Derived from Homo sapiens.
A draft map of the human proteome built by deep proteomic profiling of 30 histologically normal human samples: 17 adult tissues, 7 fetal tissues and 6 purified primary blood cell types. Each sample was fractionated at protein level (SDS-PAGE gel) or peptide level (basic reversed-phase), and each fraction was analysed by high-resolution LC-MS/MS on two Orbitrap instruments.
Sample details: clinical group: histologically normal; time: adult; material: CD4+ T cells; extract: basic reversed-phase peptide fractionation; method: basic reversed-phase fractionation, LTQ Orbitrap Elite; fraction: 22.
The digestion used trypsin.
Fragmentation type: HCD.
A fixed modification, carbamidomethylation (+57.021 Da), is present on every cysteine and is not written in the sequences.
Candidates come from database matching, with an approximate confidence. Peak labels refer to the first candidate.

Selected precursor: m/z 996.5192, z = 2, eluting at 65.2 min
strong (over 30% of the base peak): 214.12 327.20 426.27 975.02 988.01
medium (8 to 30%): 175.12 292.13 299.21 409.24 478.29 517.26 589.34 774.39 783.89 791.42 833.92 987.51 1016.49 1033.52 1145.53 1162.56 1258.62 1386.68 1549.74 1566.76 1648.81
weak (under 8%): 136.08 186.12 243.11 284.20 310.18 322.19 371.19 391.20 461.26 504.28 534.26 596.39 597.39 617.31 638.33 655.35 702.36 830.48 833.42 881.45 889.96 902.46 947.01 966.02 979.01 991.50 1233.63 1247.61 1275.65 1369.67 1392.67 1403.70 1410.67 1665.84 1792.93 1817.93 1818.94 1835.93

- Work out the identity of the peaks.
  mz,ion
175.12,y1 +R
478.29,y3 +FR
791.42,y6 +PSE
1033.52,y8 +NQ
517.26,y8^2
1162.56,y9 +E
1275.65,y10 +L
638.33,y10^2
1403.70,y11 +Q
702.36,y11^2
1566.76,y12 +Y
783.89,y12^2
1665.84,y13 +V
833.42,y13^2
889.96,y14^2 +I
214.12,b2 +[+43.0058]-GL
327.20,b3 +I
426.27,b4 +V
589.34,b5 +Y
830.48,b7 +QL
1817.93,b15
461.26,y3-NH3
774.39,y6-NH3
902.46,y7-NH3
1016.49,y8-NH3
1145.53,y9-NH3
1258.62,y10-NH3
1386.68,y11-NH3
1549.74,y12-NH3
1648.81,y13-NH3
881.45,y14-NH3^2
186.12,a2
299.21,a3
987.51,prec-H2O^2
988.01,prec-NH3^2
243.11,int NQ
292.13,int YQ
371.19,int QLE
391.20,int VYQ
504.28,int IVYQ
534.26,int YQLE
617.31,int PSEFR
136.08,Y immonium
833.92,y13^2 M+1
1818.94,b15 M+1

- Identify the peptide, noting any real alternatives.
  [+43.0058]-GLIVYQLENQPSEFRR, high

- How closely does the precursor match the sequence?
  Theory gives m/z 996.5185; the error is then +0.7 ppm.

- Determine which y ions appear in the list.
  y1, y3, y6, y8, y9, y10, y11, y12, y13 and y14.